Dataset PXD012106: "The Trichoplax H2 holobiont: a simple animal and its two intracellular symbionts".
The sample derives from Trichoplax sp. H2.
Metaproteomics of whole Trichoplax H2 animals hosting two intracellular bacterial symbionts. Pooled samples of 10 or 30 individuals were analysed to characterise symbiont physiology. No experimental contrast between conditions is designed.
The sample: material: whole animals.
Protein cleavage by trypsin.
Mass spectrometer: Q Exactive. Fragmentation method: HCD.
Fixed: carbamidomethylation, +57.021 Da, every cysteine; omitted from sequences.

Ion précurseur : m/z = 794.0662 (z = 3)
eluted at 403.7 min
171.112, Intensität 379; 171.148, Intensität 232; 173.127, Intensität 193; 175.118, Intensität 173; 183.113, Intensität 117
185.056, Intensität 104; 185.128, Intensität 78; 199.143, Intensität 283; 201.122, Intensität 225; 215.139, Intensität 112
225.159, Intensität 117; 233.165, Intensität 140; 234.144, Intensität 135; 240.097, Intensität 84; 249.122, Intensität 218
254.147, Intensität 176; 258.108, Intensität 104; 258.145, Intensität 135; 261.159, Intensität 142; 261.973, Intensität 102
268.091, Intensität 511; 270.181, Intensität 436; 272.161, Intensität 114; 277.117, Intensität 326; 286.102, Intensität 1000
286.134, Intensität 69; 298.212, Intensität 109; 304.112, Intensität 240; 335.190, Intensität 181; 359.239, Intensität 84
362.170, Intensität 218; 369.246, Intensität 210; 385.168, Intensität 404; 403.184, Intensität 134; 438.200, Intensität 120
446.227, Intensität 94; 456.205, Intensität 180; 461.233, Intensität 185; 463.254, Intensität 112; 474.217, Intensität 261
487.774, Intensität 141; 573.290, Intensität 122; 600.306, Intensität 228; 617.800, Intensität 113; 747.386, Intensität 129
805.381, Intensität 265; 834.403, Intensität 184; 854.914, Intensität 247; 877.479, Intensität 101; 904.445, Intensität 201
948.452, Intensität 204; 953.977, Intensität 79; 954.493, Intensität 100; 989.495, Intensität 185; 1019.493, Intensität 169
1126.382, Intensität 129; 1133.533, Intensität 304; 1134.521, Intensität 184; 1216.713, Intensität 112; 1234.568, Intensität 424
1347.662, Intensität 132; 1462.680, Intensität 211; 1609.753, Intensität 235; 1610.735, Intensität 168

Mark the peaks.
234.144 is y2+ | 335.190 is y3+ | 463.254 is y4+ | 600.306 is y5+ | 747.386 is y6+ | 834.403 is y7+ | 948.452 is y8+ | 1019.493 is y9+ | 1133.533 is y10+ | 1234.568 is y11+ | 617.800 is y11++ | 1347.662 is y12+ | 1462.680 is y13+ | 1609.753 is y14+ | 805.381 is y14++ | 854.914 is y15++ | 904.445 is y16++ | 953.977 is y17++ | 989.495 is y18++ | 304.112 is b3+ | 403.184 is b4+ | 474.217 is b5+ | 573.290 is b6+ | 446.227 is y4-NH3+ | 185.056 is b2-H2O+ | 286.102 is b3-H2O+ | 385.168 is b4-H2O+ | 456.205 is b5-H2O+ | 171.112 is internal VA | 171.148 is internal VV-CO | 173.127 is internal TV-CO | 183.113 is internal TV-H2O | 199.143 is internal VV | 201.122 is internal TV | 215.139 is internal IT | 254.147 is internal TVA-H2O | 270.181 is internal VAV | 272.161 is internal TVA | 298.212 is internal VVV | 362.170 is internal VFD | 369.246 is internal VAVV

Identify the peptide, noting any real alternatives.
1) DSTVAVVVFDITNANSFHQTSK, 0.99

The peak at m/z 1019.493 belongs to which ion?
The identity of the m/z 1019.493 peak is y9+: the last 9 residues (ANSFHQTSK), charge 1+.

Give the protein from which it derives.
Rab6 (TRIADDRAFT_24643, B3RUC8, Trichoplax adhaerens), residues 85 to 106.

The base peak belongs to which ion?
The peak at m/z 286.102 is the ion b3-H2O+, which here means the first 3 residues (DST), charge 1+ after loss of water.